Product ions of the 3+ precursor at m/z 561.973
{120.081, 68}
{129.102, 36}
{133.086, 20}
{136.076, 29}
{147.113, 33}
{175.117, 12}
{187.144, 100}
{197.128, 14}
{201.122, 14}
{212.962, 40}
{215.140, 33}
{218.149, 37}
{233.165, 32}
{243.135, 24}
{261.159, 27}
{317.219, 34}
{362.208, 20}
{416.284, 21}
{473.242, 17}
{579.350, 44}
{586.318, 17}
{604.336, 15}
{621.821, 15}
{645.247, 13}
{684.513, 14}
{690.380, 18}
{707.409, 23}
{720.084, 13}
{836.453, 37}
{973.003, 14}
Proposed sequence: TLFLELMEQYVVAK
Match confidence: very high, 99%
Formula: C79H126N16O22S
Theoretical neutral mass: 1682.8953 Da
Source protein: Plexin-B2 (PLXNB2, G3X755)
Protein's organism: Bos taurus
Fragment annotation:
{120.081, 68} = F immonium
{129.102, 36} = y1-H2O
{133.086, 20} = unknown
{136.076, 29} = Y immonium
{147.113, 33} = y1
{175.117, 12} = unknown
{187.144, 100} = a2
{197.128, 14} = b2-H2O
{201.122, 14} = y2-NH3
{212.962, 40} = unknown
{215.140, 33} = b2
{218.149, 37} = y2
{233.165, 32} = int. LF-CO
{243.135, 24} = int. LE
{261.159, 27} = int. LF
{317.219, 34} = y3
{362.208, 20} = b3
{416.284, 21} = y4
{473.242, 17} = unknown
{579.350, 44} = y5
{586.318, 17} = b5-H2O
{604.336, 15} = b5
{621.821, 15} = unknown
{645.247, 13} = unknown
{684.513, 14} = unknown
{690.380, 18} = y6-NH3
{707.409, 23} = y6
{720.084, 13} = unknown
{836.453, 37} = y7
{973.003, 14} = unknown

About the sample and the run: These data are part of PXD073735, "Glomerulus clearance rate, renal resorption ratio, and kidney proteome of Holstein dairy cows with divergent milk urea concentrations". Species sampled: Bos taurus. Recorded for this sample: strain: German Holstein; material: kidney cortex and medulla; medium: total mixed ration, 15% crude protein. Protease used: trypsin. Spectra were acquired on Q Exactive HF.